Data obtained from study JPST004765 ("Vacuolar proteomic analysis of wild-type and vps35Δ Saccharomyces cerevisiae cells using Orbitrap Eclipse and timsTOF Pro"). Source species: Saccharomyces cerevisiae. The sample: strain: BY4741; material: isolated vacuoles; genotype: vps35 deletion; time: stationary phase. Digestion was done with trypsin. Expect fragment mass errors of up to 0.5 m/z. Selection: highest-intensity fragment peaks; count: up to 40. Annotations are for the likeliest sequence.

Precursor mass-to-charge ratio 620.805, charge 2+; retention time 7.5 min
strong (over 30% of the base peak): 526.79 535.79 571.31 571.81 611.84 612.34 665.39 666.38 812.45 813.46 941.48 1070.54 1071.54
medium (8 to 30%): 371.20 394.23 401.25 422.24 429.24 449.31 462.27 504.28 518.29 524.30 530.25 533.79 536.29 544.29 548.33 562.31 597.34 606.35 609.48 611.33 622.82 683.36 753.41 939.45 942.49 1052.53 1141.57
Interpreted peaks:
a(4) 401.25
b(4) 429.24
y(4) 449.31
y(8)-H2O++ 462.27
y(9)++ 535.79
y(10)-H2O++ 562.31
y(10)++ 571.31
prec-H2O++ 611.84
y(6) 665.39
y(6) 13C 666.38
y(7) 812.45
y(8) 941.48
y(8) 13C 942.49
y(9)-H2O 1052.53
y(9) 1070.54
y(10) 1141.57
Rank 1: VAEEFSESSKK
Est. probability: 0.99
Competing matches: nothing close
Elemental formula: C53H85N13O21
Cleavages seen: 6 of 10
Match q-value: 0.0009
From protein: Vacuolar basic amino acid transporter 1 (VBA1, Q04301)
Residues: 63-73